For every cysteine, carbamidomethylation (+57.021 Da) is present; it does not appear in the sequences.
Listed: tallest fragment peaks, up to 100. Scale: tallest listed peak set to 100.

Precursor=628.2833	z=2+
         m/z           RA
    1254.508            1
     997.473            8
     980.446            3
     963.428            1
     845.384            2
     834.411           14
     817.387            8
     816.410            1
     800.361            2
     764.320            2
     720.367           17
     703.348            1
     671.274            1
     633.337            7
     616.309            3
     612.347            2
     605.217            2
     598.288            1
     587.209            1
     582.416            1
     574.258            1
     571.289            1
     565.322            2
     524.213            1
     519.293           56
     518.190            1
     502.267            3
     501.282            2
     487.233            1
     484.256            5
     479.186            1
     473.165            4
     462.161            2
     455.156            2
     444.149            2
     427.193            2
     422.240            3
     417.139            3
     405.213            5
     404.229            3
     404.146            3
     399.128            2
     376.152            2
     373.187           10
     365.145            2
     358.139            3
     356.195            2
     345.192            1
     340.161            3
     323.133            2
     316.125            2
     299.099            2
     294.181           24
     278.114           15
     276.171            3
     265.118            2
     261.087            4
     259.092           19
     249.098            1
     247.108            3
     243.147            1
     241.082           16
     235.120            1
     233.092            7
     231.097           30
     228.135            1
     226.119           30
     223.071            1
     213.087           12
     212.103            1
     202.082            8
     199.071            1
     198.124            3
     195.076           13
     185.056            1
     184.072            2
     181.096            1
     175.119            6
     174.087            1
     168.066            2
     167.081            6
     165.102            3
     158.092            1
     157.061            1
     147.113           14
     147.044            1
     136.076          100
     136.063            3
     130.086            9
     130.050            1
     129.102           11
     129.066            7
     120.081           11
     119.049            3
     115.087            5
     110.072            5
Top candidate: EEYNSNPQFK (confidence 0.99)
Modified residues: none; Formula: C55H78N14O20; Cleavages seen: 8 of 9; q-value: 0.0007; Source protein: SFRICE_008020 (LOC118269726, A0A2H1VTQ6); Location: 331-340; Measured neutral mass: 1254.552 Da; Order not fixed by the main ion series: none
Peak annotations:
120.081 → Imm-F
129.102 → y1-18
130.086 → y1-17
136.076 → Imm-Y
147.113 → y1
174.087 → int(NS-28)
184.072 → int(NS-18)
198.124 → int(PQ-28)
202.082 → int(NS)
212.103 → int(NP)
226.119 → int(PQ)
231.097 → a2
241.082 → b2-18
259.092 → b2
276.171 → y2-18
278.114 → int(YN)
294.181 → y2
316.125 → int(NSN)
340.161 → int(NPQ)
365.145 → int(YNS)
373.187 → int(PQF)
404.146 → b3-18
404.229 → y3-18
405.213 → y3-17
422.240 → y3
427.193 → int(SNPQ)
479.186 → int(YNSN)
487.233 → int(NPQF)
501.282 → y4-18
502.267 → y4-17
518.190 → b4-18
519.293 → y4
605.217 → b5-18
616.309 → y5-17
633.337 → y5
703.348 → y6-17
720.367 → y6
817.387 → y7-17
834.411 → y7
980.446 → y8-17
997.473 → y8

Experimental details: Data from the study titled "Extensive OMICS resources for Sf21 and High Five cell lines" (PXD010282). Species listed for the study: Spodoptera frugiperda and Trichoplusia ni. Sample details: strain: Sf21; material: cells; extract: tryptic peptides, high pH reversed-phase prefractionated; method: MaxQuant Andromeda peak list, HCD FTMS. Digestion protease: trypsin. The software merged each recognised isotope cluster into one peak at charge 1.